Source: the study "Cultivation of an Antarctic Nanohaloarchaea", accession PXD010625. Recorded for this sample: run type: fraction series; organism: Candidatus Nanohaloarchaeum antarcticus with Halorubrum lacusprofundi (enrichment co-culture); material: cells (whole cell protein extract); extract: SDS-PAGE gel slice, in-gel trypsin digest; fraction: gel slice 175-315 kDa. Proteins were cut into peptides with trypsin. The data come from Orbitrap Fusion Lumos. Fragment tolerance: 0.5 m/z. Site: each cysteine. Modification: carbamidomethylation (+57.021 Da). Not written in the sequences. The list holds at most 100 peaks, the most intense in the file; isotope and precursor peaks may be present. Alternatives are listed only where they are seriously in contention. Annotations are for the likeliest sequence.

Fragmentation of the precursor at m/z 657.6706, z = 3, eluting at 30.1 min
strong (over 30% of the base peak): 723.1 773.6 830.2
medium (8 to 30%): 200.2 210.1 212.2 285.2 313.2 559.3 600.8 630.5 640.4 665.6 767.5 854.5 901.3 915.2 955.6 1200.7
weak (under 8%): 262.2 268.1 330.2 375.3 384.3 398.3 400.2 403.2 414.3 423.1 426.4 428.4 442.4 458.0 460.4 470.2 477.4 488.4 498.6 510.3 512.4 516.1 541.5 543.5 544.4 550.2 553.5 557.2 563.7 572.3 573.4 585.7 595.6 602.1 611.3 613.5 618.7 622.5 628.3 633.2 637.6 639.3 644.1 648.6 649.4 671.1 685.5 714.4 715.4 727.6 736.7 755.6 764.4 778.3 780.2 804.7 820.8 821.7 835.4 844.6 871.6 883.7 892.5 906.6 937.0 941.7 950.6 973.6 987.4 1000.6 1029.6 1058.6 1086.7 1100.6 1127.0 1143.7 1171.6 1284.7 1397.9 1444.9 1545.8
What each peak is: y2 = 262.2; y3 = 375.3; y4 = 488.4; y6 = 630.5; y7 = 767.5; y8 = 854.5; y9 = 955.6; y10 = 1086.7; y11 = 1143.7; y11++ = 572.3; y12 = 1200.7; y12++ = 600.8; y13++ = 665.6; y14 = 1444.9; y14++ = 723.1; y15 = 1545.8; y15++ = 773.6; y16++ = 830.2; y18++ = 915.2; y19++ = 950.6; b3 = 200.2; b4 = 313.2; b5 = 426.4; y5-H2O = 541.5; a4 = 285.2; b12++ or y5 = 559.3
Top candidate: AAGIITDEGGMTSHAAIISR
Est. probability: 99%
Monoisotopic mass: 1969.9891 Da
Precursor mass error: +0.4 ppm
Bond coverage: 17 of 19
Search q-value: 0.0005
Observed mass: 1969.990 Da
Stretches of unproven order: S19-R20